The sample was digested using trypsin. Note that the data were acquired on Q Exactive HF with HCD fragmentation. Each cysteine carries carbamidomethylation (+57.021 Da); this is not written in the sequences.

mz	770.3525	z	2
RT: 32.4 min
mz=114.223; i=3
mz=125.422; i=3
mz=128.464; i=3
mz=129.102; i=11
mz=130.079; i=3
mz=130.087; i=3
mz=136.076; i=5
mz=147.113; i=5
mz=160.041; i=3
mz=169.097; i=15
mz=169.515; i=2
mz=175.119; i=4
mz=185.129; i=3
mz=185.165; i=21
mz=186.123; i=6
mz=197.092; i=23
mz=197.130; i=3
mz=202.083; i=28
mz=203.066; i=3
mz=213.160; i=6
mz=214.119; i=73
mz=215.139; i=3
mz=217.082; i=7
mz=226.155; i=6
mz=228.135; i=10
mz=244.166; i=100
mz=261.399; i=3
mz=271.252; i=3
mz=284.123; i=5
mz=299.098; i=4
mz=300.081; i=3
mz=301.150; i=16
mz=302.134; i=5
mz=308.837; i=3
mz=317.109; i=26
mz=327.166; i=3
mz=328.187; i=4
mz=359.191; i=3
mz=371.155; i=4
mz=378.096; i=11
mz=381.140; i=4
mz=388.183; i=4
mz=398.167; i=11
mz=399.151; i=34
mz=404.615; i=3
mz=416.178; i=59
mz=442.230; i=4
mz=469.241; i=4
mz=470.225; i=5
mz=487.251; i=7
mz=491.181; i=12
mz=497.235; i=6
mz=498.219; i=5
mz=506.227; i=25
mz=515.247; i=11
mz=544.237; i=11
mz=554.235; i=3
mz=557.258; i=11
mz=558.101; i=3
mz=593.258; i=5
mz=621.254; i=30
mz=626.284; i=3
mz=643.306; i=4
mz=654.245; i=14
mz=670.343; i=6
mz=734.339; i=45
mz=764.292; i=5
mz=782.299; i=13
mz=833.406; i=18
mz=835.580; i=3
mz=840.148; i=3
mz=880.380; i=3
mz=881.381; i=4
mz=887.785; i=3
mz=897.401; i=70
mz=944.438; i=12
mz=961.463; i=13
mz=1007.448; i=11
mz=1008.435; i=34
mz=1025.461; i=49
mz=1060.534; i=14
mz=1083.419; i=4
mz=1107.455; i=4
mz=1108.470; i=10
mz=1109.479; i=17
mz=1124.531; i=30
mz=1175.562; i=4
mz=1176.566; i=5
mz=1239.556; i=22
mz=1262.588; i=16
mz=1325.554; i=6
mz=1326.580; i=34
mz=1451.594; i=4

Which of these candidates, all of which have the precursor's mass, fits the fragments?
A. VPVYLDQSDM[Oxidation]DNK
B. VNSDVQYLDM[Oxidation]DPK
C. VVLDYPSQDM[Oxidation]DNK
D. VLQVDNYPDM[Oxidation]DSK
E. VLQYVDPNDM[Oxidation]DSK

B.

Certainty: confident, 99%
Peak labels:
129.102,y1-H2O
130.087,y1-NH3
136.076,immonium Y
147.113,y1
186.123,a2
197.092,b2-NH3
202.083,int(NS)
203.066,int(SD)
214.119,b2
226.155,y2-H2O
228.135,int(VQ)
244.166,y2
284.123,b3-NH3
299.098,int(NSD-H2O)
301.150,b3
302.134,int(SDV)
317.109,int(NSD)
359.191,y3
378.096,int(DM[Oxidation]D)
388.183,a4
398.167,b4-H2O
399.151,b4-NH3
416.178,b4
442.230,y4-CH4SO
487.251,a5
491.181,int(LDM[Oxidation]D)
497.235,b5-H2O
498.219,b5-NH3
506.227,y4
515.247,b5
557.258,y5-CH4SO
621.254,y5
626.284,b6-NH3
643.306,b6
670.343,y6-CH4SO
734.339,y6
833.406,y7-CH4SO
880.380,y7-NH3
897.401,y7
961.463,y8-CH4SO
1007.448,y8-H2O
1008.435,y8-NH3
1025.461,y8
1060.534,y9-CH4SO
1124.531,y9
1175.562,y10-CH4SO
1176.566,y10-CH4SO isotope
1239.556,y10
1262.588,y11-CH4SO
1326.580,y11